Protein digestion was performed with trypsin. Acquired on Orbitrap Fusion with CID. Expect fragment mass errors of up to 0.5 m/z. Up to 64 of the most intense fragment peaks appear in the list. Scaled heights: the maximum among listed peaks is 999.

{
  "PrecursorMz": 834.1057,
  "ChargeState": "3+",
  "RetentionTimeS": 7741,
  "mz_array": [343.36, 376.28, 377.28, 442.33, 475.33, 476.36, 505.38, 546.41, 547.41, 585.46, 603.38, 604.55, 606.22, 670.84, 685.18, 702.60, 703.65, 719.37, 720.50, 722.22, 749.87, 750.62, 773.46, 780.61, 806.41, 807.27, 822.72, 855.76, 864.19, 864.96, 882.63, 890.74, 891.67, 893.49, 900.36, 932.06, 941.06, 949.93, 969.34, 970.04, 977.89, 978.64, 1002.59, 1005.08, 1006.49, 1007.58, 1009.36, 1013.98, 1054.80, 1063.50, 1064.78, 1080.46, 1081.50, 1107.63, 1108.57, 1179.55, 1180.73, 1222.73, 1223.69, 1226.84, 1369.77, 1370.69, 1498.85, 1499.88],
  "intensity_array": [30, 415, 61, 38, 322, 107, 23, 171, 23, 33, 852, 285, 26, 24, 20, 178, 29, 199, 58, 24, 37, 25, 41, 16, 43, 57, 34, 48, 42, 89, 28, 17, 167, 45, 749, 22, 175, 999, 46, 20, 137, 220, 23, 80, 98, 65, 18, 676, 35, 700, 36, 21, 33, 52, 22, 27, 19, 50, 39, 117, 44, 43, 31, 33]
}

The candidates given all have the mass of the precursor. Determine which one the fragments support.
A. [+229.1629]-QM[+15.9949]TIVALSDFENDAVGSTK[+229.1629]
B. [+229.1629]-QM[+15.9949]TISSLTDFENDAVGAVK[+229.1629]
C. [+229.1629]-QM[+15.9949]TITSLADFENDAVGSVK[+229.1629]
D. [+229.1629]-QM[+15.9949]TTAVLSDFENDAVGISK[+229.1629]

B, that is, [+229.1629]-QM[+15.9949]TISSLTDFENDAVGAVK[+229.1629]. The counts of b and y ions that match are 10 for A, 18 for B, 6 for C and 3 for D.

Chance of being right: 0.99
Marked peaks: y1 (376.28), y2 (475.33), y3 (546.41), y4 (603.38), y5 (702.60), y6 (773.46), y8 (1002.59), y15++ (891.67), b2 (505.38), b3 (606.22), b4 (719.37), b5 (806.41), b6 (893.49), b7 (1006.49), b8 (1107.63), b9 (1222.73), b10 (1369.77), b11 (1498.85), b11++ (749.87), b14++ (900.36), b15++ (949.93), b16++ (977.89), b17++ (1013.98), b18++ (1063.50), y4-H2O (585.46), y1 13C (377.28), y2 13C (476.36), y3 13C (547.41), y4 13C (604.55), y5 13C (703.65), b4 13C (720.50), b7 13C (1007.58), b8 13C (1108.57), b9 13C (1223.69), b10 13C (1370.69), b11 13C (1499.88)